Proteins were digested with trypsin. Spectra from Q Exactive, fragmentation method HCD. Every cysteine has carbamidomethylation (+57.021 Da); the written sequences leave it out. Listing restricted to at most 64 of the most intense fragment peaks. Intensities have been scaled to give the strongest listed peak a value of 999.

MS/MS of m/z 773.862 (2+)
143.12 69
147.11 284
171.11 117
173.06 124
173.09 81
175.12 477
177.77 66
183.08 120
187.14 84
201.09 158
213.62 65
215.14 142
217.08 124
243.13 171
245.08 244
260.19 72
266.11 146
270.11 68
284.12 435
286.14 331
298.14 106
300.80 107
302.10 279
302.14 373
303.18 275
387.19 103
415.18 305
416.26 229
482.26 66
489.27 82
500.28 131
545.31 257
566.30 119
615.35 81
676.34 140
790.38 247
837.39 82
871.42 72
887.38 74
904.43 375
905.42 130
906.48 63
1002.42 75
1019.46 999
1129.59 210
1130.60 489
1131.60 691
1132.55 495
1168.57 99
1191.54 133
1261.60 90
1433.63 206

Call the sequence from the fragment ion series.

A neutral mass of 1545.709 Da follows from the precursor at m/z 773.862 with charge 2+.

y ladder from the C-terminus, baseline water + proton = 19.018:
y1 175.12: +156.10 = R
y2 303.18: +128.06 = Q
y3 416.26: +113.08 = L/I
y4 545.31: +129.05 = E
y5 676.34: +131.03 = M
y6 790.38: +114.04 = N
y7 904.43: +114.05 = N
y8 1019.46: +115.03 = D
y9 1132.55: +113.09 = L/I
y ion 1433.63: +301.08 = an unresolved gap
Gap between the last y ion and the whole peptide (MH+): 113.09 = L/I

b ladder as read from the N-terminus, with a proton (1.007) as the base:
b2 171.11: +170.10 = a gap (could be A + V, or G + L/I, in either order)
b3 286.14: +115.03 = D
b4 415.18: +129.04 = E
b ion 1002.42: +587.24 = an unresolved gap

Between the cleavages of b 171.11 and y 1433.63, by the precursor mass: 57.02 = G

The matched peptide reads IGDELDNNMELQR and has a calculated mass of 1545.709 Da. These steps cannot tell L from I.

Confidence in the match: 0.99
Ions assigned: 175.12 -> y1 +R, 303.18 -> y2 +Q, 416.26 -> y3 +L, 545.31 -> y4 +E, 676.34 -> y5 +M, 790.38 -> y6 +N, 904.43 -> y7 +N, 1019.46 -> y8 +D, 1132.55 -> y9 +L, 1433.63 -> y12 +GDE, 171.11 -> b2 +IG, 286.14 -> b3 +D, 415.18 -> b4 +E, 1002.42 -> b9, 387.19 -> y6-NH3^2, 143.12 -> a2, 173.06 -> internal-GD, 215.14 -> internal-EL-CO, 217.08 -> internal-DE-CO, 243.13 -> internal-EL, 245.08 -> internal-DE, 302.10 -> internal-GDE